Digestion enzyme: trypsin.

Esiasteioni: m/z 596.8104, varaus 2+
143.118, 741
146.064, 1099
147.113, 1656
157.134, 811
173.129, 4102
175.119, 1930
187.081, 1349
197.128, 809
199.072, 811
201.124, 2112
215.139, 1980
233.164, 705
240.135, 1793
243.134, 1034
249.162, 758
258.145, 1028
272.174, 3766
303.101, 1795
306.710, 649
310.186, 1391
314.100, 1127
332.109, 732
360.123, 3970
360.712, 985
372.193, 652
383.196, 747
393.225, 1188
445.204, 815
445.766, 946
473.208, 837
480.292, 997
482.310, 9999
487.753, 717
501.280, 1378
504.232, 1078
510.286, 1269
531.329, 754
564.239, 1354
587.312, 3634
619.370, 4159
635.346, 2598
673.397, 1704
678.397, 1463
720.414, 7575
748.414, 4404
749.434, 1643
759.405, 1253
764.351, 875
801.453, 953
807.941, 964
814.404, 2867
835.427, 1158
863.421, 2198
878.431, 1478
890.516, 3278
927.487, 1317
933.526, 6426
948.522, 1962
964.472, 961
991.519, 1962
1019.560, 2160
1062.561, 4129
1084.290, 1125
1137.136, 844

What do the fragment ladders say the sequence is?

The precursor m/z of 596.8104 at charge 2+ translates to a neutral mass of 1191.606 Da.

We read the y series from the C-terminus, starting from water plus a proton (19.018):
y1 175.119: +156.101 = R
y2 272.174: +97.055 = P
y4 482.310: +210.136 = a gap (could be L/I + P, in either order)
y5 619.370: +137.060 = H
y6 720.414: +101.044 = T
y8 890.516: +170.102 = a gap (could be A + V, or G + L/I, in either order)
y9 1019.560: +129.044 = E
From the last y ion to the whole peptide (MH+): 173.05 = M with the terminal +42.01

With a proton (1.007) as the starting point, the b ladder from the N-terminus reads:
b(n) 303.101: +302.094 = residues left unassigned
b(n) 360.123: +57.022 = G
b(n) 473.208: +113.085 = L/I

Sequence with mass gaps: (ac)-MEGLTH<210.136>PR. L stands for leucine or isoleucine, which have the same mass.

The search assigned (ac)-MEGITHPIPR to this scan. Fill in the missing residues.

PI accounts for the 210.136 gap (calc. 210.137).
Its calculated mass is 1191.607 Da, and the precursor gives 1191.606.

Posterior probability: 0.99
Fragment matches: 146.06 a1 | 175.12 y1 | 272.17 y2 | 303.10 b2 | 310.19 y5++ | 360.12 b3 | 360.71 y6++ | 445.77 y8++ | 473.21 b4 | 482.31 y4 | 501.28 y9-H2O++ | 510.29 y9++ | 619.37 y5 | 720.41 y6 | 890.52 y8 | 1019.56 y9